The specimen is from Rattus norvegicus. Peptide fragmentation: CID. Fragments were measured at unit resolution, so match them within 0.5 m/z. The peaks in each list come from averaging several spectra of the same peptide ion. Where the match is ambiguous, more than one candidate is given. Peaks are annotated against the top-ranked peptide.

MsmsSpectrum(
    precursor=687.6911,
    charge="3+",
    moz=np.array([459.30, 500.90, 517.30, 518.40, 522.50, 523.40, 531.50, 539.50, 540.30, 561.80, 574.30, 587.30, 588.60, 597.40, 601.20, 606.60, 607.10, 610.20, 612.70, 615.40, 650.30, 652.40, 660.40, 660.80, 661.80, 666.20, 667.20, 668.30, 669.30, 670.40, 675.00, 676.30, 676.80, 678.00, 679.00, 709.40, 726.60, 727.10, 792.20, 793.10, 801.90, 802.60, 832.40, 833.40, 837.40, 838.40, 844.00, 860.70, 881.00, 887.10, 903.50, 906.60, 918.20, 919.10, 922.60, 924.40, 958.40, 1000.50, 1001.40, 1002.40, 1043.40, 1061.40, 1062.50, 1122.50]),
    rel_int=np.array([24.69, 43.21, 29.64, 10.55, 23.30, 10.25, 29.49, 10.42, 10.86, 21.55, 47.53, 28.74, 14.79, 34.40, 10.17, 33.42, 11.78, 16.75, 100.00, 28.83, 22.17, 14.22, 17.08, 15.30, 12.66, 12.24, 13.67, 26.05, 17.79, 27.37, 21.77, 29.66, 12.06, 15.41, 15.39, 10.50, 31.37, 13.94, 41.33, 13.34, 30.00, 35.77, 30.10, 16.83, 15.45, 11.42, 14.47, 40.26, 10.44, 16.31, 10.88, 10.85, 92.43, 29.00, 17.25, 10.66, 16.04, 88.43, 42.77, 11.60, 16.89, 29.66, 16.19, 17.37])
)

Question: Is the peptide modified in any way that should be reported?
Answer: Nope.

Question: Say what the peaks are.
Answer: 459.30 y4, 832.40 y7, 903.50 y8, 1000.50 y9, 500.90 y9²⁺, 676.80 y12²⁺, 726.60 y13²⁺, 792.20 y14²⁺, 860.70 y15²⁺, 574.30 y15³⁺, 918.20 y16²⁺, 610.20 b5, 709.40 b6, 837.40 b7, 924.40 b8, 1061.40 b9, 531.50 b9²⁺, 801.90 b14²⁺, 922.60 b16²⁺, 612.70 y11²⁺ or y16³⁺, 615.40 b11²⁺ or b16³⁺, 833.40 y7+i, 1001.40 y9+i, 1062.50 b9+i

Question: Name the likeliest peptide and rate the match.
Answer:
1) LIDHMVQSHPAFPELQAK (0.99)

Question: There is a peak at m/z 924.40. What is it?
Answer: It is b8 at m/z 924.40: the first 8 residues (LIDHMVQS), charge 1+.